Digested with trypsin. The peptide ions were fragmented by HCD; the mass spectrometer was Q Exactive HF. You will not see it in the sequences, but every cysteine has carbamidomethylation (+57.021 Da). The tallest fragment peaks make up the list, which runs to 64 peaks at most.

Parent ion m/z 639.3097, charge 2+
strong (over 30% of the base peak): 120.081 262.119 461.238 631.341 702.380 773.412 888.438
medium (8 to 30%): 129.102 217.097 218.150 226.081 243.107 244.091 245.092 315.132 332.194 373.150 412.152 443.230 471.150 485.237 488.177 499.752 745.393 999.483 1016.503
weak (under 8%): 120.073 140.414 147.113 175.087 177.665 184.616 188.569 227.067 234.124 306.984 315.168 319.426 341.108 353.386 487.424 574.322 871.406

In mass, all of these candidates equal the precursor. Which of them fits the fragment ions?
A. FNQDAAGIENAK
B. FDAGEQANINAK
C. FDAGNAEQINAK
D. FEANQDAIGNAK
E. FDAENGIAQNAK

A (FNQDAAGIENAK). Matched b and y ion counts: 11 for A, 3 for B, 5 for C, 3 for D and 3 for E.

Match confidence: secure, 99%
Peak identities:
immonium F	120.081
y1-H2O	129.102
y1	147.113
y2	218.150
a2	234.124
internal NQ	243.107
internal QD	244.091
b2-NH3	245.092
b2	262.119
internal QDA	315.132
y3-NH3	315.168
y3	332.194
b3-NH3	373.150
y4-H2O	443.230
y4	461.238
b4-NH3	488.177
y10-H2O(2+)	499.752
y5	574.322
y6	631.341
y7	702.380
y8	773.412
y9	888.438
y10-NH3	999.483
y10	1016.503